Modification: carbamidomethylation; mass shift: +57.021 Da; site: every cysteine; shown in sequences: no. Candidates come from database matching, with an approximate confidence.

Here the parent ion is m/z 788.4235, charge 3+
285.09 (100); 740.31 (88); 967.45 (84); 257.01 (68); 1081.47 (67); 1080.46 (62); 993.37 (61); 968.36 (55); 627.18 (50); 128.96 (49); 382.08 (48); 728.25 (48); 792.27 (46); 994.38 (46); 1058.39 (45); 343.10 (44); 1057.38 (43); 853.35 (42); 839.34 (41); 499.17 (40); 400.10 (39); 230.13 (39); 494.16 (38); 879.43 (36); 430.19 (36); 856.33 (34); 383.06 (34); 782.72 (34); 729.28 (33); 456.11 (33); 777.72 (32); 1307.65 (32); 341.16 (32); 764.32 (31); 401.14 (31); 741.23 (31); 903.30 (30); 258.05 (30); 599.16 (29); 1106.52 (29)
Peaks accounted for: 257.01 a2; 285.09 b2; 382.08 b3-H2O; 400.10 b3; 494.16 y4; 499.17 b4; 599.16 a5; 627.18 b5; 740.31 b6; 741.23 b6 iso1; 782.72 parent-H2O^3; 792.27 y7; 853.35 b7; 879.43 b16^2; 967.45 b9; 968.36 b9 iso1; 1057.38 y9; 1080.46 b10
Proposed peptide: HFDVQLLGGIILHQGQIAEM[+15.9949]K [very strong]
PTMs: oxidation on M20
Elemental formula: C106H171N29O30S
Calculated mass: 2362.2467 Da
Precursor mass error: +0.8 ppm
Intensity explained: 52%
Cleavages seen: 12 of 20
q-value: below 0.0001
Protein match: Protein translocase subunit SecA (secA, Q10VW7)
Location: 86-106
Precursor neutral mass: 2362.249 Da

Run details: The sample derives from Trichodesmium erythraeum IMS101. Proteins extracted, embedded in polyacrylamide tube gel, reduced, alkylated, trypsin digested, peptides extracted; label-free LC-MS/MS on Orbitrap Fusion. Recorded for this sample: strain: IMS101. The protein sample was treated with trypsin for digestion. MS instrument: Orbitrap Fusion. Fragment masses are of low resolution, good to about 0.5 m/z.